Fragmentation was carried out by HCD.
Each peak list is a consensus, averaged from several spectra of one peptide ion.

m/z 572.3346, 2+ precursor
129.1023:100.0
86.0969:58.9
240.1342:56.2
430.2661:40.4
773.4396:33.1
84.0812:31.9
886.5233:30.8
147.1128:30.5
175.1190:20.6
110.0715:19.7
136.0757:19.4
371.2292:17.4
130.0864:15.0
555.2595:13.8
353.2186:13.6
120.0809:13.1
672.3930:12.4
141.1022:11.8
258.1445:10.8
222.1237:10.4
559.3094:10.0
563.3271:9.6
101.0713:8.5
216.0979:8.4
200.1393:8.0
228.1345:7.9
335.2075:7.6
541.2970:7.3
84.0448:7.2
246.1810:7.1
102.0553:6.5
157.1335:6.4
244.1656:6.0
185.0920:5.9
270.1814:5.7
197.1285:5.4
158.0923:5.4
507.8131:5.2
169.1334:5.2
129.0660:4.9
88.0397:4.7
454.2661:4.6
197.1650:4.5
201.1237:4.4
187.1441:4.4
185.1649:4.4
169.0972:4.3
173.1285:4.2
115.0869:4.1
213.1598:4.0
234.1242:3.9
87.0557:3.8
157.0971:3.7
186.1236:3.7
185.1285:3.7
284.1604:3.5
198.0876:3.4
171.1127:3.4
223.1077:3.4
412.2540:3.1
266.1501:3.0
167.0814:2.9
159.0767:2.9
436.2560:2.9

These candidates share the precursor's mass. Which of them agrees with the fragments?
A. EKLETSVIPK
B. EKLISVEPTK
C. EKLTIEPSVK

Final answer: C, EKLTIEPSVK. Ion types: b and y; matched: 7 for A, 6 for B and 10 for C.

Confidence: 99%
Peak annotations:
84.0448: imm. E-18
84.0812: imm. K-17
86.0969: imm. L/I
102.0553: a1
129.1023: y1-18
130.0864: y1-17
147.1128: y1
157.0971: int(PS-28)
167.0814: int(PS-18)
185.0920: int(PS)
240.1342: b2-18
246.1810: y2
258.1445: b2
266.1501: int(PSV-18)
284.1604: int(PSV)
353.2186: b3-18
371.2292: b3
412.2540: y4-18
430.2661: y4
454.2661: b4-18
507.8131: y9^2+
541.2970: y5-18
559.3094: y5
563.3271: p-18^2+
672.3930: y6
773.4396: y7
886.5233: y8